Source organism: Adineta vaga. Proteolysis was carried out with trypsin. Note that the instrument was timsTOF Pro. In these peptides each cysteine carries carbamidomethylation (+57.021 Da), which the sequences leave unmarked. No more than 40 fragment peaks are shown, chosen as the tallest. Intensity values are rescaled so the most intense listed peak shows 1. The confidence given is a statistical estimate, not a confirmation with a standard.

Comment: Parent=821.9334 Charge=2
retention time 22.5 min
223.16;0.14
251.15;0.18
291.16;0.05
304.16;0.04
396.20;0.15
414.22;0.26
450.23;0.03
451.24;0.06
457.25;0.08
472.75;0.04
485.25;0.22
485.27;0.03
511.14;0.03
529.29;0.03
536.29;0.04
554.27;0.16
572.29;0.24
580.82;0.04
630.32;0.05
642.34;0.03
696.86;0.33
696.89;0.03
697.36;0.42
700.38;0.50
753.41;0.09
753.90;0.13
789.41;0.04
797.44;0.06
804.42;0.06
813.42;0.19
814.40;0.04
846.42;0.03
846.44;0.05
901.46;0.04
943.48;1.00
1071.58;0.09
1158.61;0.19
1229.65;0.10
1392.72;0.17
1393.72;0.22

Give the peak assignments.
304.16  y2 +ER
789.41  y7
846.44  y8 +G
943.48  y9 +P
1071.58  y10 +K
536.29  y10(2+)
1158.61  y11 +S
1229.65  y12 +A
1392.72  y13 +Y
696.86  y13(2+)
753.41  y14(2+) +I
251.15  b2 +HI
414.22  b3 +Y
485.25  b4 +A
572.29  b5 +S
700.38  b6 +K
797.44  b7 +P
396.20  b3-H2O
554.27  b5-H2O
223.16  a2
813.42  precursor-NH3(2+)
450.23  internal YASK
697.36  y13(2+) iso1
753.90  y14(2+) iso1
1393.72  y13 iso1

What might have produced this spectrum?
* HIYASKPGGVSLEER, probability 0.99